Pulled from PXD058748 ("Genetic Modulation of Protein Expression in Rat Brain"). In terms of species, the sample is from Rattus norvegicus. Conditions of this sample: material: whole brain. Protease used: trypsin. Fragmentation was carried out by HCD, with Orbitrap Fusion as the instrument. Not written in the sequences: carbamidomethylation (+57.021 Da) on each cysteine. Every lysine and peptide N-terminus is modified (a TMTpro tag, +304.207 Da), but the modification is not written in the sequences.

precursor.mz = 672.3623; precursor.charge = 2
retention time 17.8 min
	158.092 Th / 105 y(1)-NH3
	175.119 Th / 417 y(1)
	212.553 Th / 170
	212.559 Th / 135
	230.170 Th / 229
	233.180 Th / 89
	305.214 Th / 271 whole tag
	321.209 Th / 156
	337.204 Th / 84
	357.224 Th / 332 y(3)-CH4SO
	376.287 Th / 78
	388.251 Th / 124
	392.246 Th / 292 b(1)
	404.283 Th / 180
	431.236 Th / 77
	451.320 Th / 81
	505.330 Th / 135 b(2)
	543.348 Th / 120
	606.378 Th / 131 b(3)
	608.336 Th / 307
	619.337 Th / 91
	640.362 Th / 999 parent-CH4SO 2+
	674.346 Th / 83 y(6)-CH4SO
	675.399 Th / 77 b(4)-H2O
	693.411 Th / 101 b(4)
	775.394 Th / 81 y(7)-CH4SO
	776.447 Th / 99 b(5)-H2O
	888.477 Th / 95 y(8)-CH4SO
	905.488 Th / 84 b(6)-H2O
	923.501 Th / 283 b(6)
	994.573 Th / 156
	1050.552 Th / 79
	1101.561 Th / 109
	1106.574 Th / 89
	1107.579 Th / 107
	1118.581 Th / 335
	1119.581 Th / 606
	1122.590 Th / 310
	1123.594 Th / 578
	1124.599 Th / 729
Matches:
1. SLTSTEVM[Oxidation]R (confidence 0.99)
Modifications: oxidation on M8; Chemical formula: C49[13C]7H99N13[15N]2O20S; Mass error: +1.0 ppm; Cleavages seen: 6 of 8; From protein: Double zinc ribbon and ankyrin repeat-containing protein 1 (Dzank1, D4A039); Residues: 212-220; Protein's organism: Rattus norvegicus; Neutral mass: 1342.710 Da; Order not shown by the fragments: T5-E6, V7-M8